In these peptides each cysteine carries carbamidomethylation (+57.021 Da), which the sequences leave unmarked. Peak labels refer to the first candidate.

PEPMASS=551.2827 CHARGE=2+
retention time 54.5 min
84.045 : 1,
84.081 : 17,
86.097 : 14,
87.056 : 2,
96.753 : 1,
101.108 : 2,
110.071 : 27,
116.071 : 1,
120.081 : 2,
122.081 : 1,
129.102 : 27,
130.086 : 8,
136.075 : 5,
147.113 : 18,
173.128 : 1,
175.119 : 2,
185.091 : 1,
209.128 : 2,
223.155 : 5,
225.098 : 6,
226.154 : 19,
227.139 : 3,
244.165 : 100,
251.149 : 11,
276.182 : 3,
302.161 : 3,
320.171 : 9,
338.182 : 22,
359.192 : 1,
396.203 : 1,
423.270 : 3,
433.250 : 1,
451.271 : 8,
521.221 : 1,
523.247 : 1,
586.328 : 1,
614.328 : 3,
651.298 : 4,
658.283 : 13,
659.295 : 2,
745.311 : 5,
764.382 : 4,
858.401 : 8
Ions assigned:
* 147.113 = y1 +K
* 244.165 = y2 +P
* 359.192 = y3 +D
* 651.298 = y5 +YE
* 764.382 = y6 +L
* 338.182 = b3 +ISH
* 451.271 = b4 +L
* 614.328 = b5 +Y
* 858.401 = b7 +ED
* 129.102 = y1-H2O
* 130.086 = y1-NH3
* 226.154 = y2-H2O
* 227.139 = y2-NH3
* 320.171 = b3-H2O
* 173.128 = a2
* 423.270 = a4
* 223.155 = int HL-CO
* 225.098 = int SH
* 251.149 = int HL
* 521.221 = int LYED
* 84.045 = imm(E-H2O)
* 84.081 = imm(K-NH3)
* 86.097 = imm(L/I)
* 101.108 = imm(K)
* 110.071 = imm(H)
* 136.075 = imm(Y)
Candidates, best first:
- ISHLYEDPK - 99%
Elemental formula: C50H76N12O16
Calculated mass: 1100.5502 Da
Precursor error: +0.6 ppm
Share of listed intensity explained: 88%
From protein: GDP-mannose 4,6 dehydratase (TRIADDRAFT_50808, B3S7D6)

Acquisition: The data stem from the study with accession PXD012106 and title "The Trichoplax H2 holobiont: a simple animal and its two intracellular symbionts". Origin (species): Trichoplax sp. H2. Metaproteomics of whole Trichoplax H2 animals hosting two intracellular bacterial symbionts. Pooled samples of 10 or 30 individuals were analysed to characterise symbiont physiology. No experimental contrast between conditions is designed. The sample: material: whole animals. Protease: trypsin. Fragmentation: HCD; instrument: Q Exactive.